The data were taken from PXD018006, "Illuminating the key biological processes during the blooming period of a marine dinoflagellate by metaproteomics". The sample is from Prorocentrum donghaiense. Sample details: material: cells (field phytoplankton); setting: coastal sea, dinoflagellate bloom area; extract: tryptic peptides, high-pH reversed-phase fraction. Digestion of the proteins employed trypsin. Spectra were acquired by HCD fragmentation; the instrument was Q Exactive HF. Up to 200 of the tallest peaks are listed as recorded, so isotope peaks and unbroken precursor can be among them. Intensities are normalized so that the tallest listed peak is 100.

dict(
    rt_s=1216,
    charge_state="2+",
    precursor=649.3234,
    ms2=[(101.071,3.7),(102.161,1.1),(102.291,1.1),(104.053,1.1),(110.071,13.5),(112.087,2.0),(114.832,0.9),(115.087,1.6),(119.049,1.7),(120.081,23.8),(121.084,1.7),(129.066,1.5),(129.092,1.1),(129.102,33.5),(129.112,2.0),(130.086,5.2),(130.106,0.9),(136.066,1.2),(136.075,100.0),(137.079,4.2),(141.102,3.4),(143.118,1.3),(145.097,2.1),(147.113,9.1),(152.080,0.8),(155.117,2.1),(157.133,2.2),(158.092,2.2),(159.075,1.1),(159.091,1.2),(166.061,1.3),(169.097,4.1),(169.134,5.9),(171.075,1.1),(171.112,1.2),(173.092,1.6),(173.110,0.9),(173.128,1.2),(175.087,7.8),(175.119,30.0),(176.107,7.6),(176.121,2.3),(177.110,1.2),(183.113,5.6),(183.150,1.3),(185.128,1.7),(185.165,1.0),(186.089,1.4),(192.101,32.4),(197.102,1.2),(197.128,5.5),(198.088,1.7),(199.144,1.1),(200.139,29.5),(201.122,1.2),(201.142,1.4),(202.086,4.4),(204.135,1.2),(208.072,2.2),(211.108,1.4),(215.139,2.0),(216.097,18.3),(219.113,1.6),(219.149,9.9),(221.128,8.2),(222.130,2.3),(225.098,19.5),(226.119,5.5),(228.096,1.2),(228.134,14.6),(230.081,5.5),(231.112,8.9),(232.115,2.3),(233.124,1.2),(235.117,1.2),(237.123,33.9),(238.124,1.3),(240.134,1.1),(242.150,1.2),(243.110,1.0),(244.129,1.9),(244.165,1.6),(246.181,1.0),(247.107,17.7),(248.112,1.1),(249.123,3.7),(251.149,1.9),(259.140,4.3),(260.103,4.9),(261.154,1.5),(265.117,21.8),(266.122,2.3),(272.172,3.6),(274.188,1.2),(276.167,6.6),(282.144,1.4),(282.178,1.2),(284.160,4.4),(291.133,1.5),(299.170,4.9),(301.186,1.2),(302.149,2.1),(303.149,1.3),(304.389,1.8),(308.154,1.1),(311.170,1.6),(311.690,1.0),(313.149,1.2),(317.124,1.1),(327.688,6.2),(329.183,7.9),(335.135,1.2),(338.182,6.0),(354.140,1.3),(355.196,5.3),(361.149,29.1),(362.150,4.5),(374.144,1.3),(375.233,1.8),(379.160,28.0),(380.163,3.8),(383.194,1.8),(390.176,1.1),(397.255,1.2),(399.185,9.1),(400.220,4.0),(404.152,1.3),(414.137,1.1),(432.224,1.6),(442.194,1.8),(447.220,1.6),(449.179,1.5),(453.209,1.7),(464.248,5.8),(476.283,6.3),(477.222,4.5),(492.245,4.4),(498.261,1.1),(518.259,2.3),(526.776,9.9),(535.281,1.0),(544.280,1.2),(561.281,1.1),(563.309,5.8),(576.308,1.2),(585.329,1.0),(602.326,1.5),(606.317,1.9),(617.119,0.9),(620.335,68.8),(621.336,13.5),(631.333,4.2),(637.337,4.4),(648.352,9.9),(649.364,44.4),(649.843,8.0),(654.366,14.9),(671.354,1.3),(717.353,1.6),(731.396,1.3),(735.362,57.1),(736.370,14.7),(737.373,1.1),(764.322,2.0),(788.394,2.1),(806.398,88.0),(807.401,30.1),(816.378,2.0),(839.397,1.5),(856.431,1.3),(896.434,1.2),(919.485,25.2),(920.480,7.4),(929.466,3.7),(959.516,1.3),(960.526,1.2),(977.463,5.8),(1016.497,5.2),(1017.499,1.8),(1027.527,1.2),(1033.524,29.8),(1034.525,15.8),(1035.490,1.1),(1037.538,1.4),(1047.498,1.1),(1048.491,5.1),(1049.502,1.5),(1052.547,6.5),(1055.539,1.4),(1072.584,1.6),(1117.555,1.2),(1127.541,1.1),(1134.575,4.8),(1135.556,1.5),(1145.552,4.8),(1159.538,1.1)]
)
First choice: YTNLADGSTVTR [99%]
Monoisotopic mass: 1296.6310 Da
Protein: peptidylprolyl isomerase (PCOR1329_LOCUS40359, A0ABN9TLY7)
Position in protein: 384-395
Observed mass: 1296.632 Da
Residues the ladder does not order: none
Marked peaks:
mz,ion
175.119,y1
276.167,y2
375.233,y3
476.283,y4
563.309,y5
620.335,y6
735.362,y7
806.398,y8
919.485,y9
1033.524,y10
1134.575,y11
265.117,b2
379.160,b3
492.245,b4
158.092,y1-NH3
259.140,y2-NH3
602.326,y6-H2O
717.353,y7-H2O
788.394,y8-H2O
1016.497,y10-NH3
1117.555,y11-NH3
247.107,b2-H2O
361.149,b3-H2O
237.123,a2
464.248,a4
157.133,internal LA-CO
173.128,internal TV-CO
183.113,internal TV-H2O
185.128,internal LA
198.088,internal TN-H2O
200.139,internal NL-CO
201.122,internal TV
216.097,internal TN
228.134,internal NL
299.170,internal NLA
311.170,internal TNL-H2O
329.183,internal TNL
400.220,internal TNLA
112.087,imm(R-NH3)
129.112,imm(R)
136.075,imm(Y)
137.079,imm(Y) isotope
176.121,y1 isotope
201.142,internal NL-CO isotope
238.124,a2 isotope
248.112,b2-H2O isotope
266.122,b2 isotope
362.150,b3-H2O isotope
380.163,b3 isotope
621.336,y6 isotope
736.370,y7 isotope
737.373,y7 2nd isotope
807.401,y8 isotope
1017.499,y10-NH3 isotope
1034.525,y10 isotope